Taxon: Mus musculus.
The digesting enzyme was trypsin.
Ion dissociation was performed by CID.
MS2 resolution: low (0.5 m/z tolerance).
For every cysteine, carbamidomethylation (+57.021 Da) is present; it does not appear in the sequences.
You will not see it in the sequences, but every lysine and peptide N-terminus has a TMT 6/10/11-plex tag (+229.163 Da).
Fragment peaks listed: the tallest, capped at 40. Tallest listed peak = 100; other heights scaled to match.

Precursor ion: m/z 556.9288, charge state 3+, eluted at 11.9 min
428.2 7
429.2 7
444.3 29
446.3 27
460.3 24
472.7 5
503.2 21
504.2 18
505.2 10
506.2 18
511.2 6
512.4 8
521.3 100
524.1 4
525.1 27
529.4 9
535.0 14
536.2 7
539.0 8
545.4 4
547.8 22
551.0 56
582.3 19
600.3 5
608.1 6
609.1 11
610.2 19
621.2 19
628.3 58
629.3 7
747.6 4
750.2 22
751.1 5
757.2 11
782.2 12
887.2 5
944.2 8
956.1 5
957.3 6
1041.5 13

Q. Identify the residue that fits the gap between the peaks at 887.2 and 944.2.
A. The step is 57.0; glycine (G) has residue mass 57.0 and matches it.

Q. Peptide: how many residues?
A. 14 residues.

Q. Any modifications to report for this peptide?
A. No modification to report.

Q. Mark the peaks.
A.
mz,ion
506.2,y4
621.2,y5
750.2,y6
887.2,y7
444.3,y7 2+
944.2,y8
472.7,y8 2+
1041.5,y9
521.3,y9 2+
628.3,b5
782.2,b7
460.3,b8 2+
525.1,b9 2+
582.3,b10 2+
747.6,b13 2+
547.8,y10-H2O 2+
610.2,b5-H2O
600.3,a5
551.0,precursor-H2O 3+
629.3,b5 isotope
751.1,y6 isotope

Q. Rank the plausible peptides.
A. {"AAGQAPGHEDCNGR": "99%"}

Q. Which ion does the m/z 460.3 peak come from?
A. m/z 460.3: b8 2+, the first 8 residues (AAGQAPGH), charge 2+.

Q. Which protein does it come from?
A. Voltage-dependent T-type calcium channel subunit alpha (Cacna1i, E9Q7P2), residues 1043 to 1056.